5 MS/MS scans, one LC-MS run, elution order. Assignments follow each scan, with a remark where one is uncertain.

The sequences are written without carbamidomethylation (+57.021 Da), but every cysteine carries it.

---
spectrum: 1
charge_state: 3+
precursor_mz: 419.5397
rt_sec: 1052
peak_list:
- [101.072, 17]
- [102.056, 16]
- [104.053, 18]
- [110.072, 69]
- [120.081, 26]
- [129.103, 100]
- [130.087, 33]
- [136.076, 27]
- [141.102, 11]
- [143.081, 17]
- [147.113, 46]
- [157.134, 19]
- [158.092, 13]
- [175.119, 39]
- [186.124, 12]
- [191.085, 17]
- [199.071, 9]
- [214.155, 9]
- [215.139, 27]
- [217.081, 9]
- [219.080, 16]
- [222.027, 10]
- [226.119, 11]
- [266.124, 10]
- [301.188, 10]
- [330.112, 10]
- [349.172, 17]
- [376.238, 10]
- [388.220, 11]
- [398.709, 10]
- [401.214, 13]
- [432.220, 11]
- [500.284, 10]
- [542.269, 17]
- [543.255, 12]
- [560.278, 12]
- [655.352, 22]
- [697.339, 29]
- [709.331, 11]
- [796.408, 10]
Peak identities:
147.113 → y1 +K
432.220 → y4 +NGN
796.408 → y7 +VHQ
398.709 → y7 2+
560.278 → b5
697.339 → b6 +H
349.172 → b6 2+
129.103 → y1-H2O
130.087 → y1-NH3
543.255 → y5-NH3
542.269 → b5-H2O
215.139 → a2
101.072 → immonium Q
102.056 → immonium E
104.053 → immonium M
110.072 → immonium H
Peptide matches:
#1 IESMVHQNGNK	very high
PTMs: none
Molecular formula: C51H85N17O18S
Precursor error: -0.5 ppm
Organism: Homo sapiens
Precursor neutral mass: 1255.597 Da
Order not fixed by the main ion series: I1-M4, N8-N10

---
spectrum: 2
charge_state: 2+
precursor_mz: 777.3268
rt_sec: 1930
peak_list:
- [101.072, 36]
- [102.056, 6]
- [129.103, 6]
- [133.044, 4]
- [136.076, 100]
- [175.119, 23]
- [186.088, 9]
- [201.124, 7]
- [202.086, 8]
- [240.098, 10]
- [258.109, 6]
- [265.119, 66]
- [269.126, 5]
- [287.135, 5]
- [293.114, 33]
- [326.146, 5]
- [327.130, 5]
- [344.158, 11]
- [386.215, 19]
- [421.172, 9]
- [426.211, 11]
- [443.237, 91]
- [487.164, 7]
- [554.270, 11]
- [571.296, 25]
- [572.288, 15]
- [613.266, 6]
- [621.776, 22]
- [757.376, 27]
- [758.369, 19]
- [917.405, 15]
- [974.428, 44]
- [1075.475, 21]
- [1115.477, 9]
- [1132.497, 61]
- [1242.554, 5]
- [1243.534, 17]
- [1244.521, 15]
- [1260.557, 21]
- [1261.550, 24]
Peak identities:
175.119 → y1 +R
386.215 → y3 +PN
443.237 → y4 +G
571.296 → y5 +Q
757.376 → y6 +W
917.405 → y7 +C
974.428 → y8 +G
1075.475 → y9 +T
1132.497 → y10 +G
1260.557 → y11 +Q
293.114 → b2 +YE
421.172 → b3 +Q
426.211 → y4-NH3
554.270 → y5-NH3
1115.477 → y10-NH3
1242.554 → y11-H2O
1243.534 → y11-NH3
621.776 → y11-H2O 2+
265.119 → a2
186.088 → QG internal
240.098 → EQ-H2O internal
258.109 → EQ internal
269.126 → GPN internal
287.135 → QGT internal
344.158 → QGTG internal
101.072 → immonium Q
102.056 → immonium E
133.044 → immonium C(cam)
136.076 → immonium Y
1261.550 → y11 isotope
Peptide matches:
#1 YEQGTGCWQGPNR picked at isotope +1	moderate
#2 YEQ(deam)GTGCWQGPNR	very low
Organism: Homo sapiens
Precursor neutral mass: 1552.639 Da (M+1 peak)

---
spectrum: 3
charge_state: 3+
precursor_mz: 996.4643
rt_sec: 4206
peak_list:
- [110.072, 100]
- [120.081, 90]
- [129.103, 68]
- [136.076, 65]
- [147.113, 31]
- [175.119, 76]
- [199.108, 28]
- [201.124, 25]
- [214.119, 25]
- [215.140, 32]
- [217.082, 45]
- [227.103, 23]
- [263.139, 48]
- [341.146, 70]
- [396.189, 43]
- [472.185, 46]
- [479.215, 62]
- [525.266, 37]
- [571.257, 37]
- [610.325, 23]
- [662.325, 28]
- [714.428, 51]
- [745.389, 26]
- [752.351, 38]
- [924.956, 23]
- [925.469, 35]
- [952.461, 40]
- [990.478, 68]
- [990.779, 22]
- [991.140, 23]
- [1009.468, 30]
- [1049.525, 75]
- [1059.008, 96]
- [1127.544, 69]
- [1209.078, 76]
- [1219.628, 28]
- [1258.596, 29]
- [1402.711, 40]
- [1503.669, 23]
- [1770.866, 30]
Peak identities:
175.119 → y1 +R
714.428 → y6
745.389 → y12 2+
924.956 → y15 2+ +TEE
990.478 → y16 2+ +M
1059.008 → y17 2+ +H
1127.544 → y18 2+ +H
1209.078 → y19 2+ +Y
1258.596 → y20 2+ +V
341.146 → b3 +(pyro)-QQT
472.185 → b4 +M
571.257 → b5 +V
990.779 → parent-NH3 3+
263.139 → VY internal
110.072 → immonium H
120.081 → immonium F
136.076 → immonium Y
Peptide matches:
#1 (pyro)-QQTMVYHHMTEEERFEVDQLQGLR	high
PTMs: cyclisation to pyroglutamate on the N-terminus
Molecular formula: C128H195N37O42S2
Precursor error: +0.3 ppm
Organism: Homo sapiens
Precursor neutral mass: 2986.371 Da
Order not fixed by the main ion series: Q1-T3, T10-E12, E13-D18, Q19-L23

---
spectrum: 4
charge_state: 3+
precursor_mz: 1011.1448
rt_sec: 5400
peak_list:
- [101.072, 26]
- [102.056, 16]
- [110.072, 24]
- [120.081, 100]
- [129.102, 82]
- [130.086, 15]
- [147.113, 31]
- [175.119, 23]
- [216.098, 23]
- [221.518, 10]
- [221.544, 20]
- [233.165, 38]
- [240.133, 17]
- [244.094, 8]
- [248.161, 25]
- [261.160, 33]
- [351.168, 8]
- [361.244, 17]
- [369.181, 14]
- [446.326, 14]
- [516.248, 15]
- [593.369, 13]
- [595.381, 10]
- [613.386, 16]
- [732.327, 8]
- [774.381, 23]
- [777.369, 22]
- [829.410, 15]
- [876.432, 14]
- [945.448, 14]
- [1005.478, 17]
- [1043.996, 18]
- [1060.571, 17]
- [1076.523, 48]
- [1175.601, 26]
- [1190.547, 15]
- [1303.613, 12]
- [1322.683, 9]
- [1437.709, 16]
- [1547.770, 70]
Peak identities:
147.113 → y1 +K
248.161 → y2 +T
361.244 → y3 +L
1060.571 → y9
1322.683 → y11 +DF
1437.709 → y12 +D
1043.996 → y18 2+
240.133 → b2 +(pyro)-QK
369.181 → b3 +E
516.248 → b4 +F
732.327 → b6 +TD
945.448 → b8 +NV
1190.547 → b11 +SSA
129.102 → y1-H2O
130.086 → y1-NH3
1547.770 → y13-H2O
774.381 → y13-H2O 2+
351.168 → b3-H2O
1005.478 → parent-NH3 3+
216.098 → QD-CO internal
244.094 → QD internal
101.072 → immonium Q
102.056 → immonium E
120.081 → immonium F
Peptide matches:
#1 (pyro)-QKEFTDNVSSAFEQDDFEEAKEILTK	high
PTMs: cyclisation to pyroglutamate on the N-terminus
Molecular formula: C133H199N31O50
Precursor error: +4.7 ppm
Organism: Homo sapiens
Precursor neutral mass: 3030.413 Da
Order not fixed by the main ion series: Q1-K2, T5-D6, N7-V8, S9-A11, F12-Q14, D16-F17, E18-I23

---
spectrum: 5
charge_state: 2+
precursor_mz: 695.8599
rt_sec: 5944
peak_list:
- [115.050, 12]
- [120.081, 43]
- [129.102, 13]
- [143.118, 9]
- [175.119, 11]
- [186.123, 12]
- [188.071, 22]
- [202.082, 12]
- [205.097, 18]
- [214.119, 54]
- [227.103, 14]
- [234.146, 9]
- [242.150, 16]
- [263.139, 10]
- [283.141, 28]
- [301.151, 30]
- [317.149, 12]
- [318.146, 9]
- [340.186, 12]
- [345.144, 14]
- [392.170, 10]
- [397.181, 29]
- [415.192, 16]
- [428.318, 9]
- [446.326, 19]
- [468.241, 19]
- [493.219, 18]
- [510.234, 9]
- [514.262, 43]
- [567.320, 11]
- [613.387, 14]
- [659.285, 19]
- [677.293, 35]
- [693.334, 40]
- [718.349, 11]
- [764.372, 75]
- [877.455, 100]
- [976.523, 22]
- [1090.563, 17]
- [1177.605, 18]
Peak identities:
175.119 → y1 +R
392.170 → y3 +CG
493.219 → y4 +T
693.334 → y6 +SL
764.372 → y7 +A
877.455 → y8 +I
976.523 → y9 +V
1090.563 → y10 +N
1177.605 → y11 +S
115.050 → b1 +(carb)-A
214.119 → b2 +V
301.151 → b3 +S
415.192 → b4 +N
514.262 → b5 +V
283.141 → b3-H2O
397.181 → b4-H2O
186.123 → a2
202.082 → SN internal
Peptide matches:
#1 (carb)-AVSNVIASLTCGR	very high
PTMs: carbamylation on the N-terminus
Molecular formula: C56H99N19O20S
Precursor error: +1.3 ppm
Precursor neutral mass: 1389.705 Da
Order not fixed by the main ion series: S8-L9, C11-G12

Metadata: Taxonomy: Homo sapiens. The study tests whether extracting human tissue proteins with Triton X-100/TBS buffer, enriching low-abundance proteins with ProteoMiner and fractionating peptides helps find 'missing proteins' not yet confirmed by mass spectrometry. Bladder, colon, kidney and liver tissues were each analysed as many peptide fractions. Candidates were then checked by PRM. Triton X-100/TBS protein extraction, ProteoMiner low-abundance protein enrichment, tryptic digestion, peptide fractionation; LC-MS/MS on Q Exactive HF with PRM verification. Digest: trypsin. Spectra were acquired by HCD fragmentation.